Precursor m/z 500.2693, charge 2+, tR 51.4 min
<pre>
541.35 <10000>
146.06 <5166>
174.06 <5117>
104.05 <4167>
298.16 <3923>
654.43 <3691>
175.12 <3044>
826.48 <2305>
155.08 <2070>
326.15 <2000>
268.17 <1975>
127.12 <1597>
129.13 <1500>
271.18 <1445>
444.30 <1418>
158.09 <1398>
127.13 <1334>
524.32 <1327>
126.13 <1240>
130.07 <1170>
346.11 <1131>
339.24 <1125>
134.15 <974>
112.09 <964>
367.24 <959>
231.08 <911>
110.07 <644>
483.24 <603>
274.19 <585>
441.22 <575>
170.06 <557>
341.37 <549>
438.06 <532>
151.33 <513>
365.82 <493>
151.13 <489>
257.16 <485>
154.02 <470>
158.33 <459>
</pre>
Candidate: (ac)-MGDLPGLVR [secure]
Elemental formula: C43H74N12O13S
Monoisotopic mass: 998.5219 Da
Mass error: +2.1 ppm
Explained intensity: 70%
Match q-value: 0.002
From protein: CB1 cannabinoid receptor-interacting protein 1 (Cnrip1, Q5M8N0)
Position in protein: 1-9
Precursor neutral mass: 998.524 Da
Order taken from the database: G6-L7
Labelled peaks:
| m/z | ion |
|---|---|
| 541.35 | y5 |
| 146.06 | a1 |
| 174.06 | b1 |
| 104.05 | Imm-M |
| 654.43 | y6 |
| 175.12 | y1 |
| 826.48 | y8 |
| 155.08 | int(PG) |
| 268.17 | int(LPG) |
| 271.18 | y5^2 |
| 444.30 | y4 |
| 158.09 | y1-NH3 |
| 524.32 | y5-NH3 |
| 346.11 | b3 |
| 112.09 | Imm-R-NH3 |
| 367.24 | int(PGLV) |
| 231.08 | b2 |
| 274.19 | y2 |
| 257.16 | y2-NH3 |

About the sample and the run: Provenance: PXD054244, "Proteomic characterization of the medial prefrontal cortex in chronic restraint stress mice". Sampled organism(s): Mus musculus. Sample details: material: medial prefrontal cortex. The digesting enzyme was trypsin. Instrument = Orbitrap Fusion Lumos.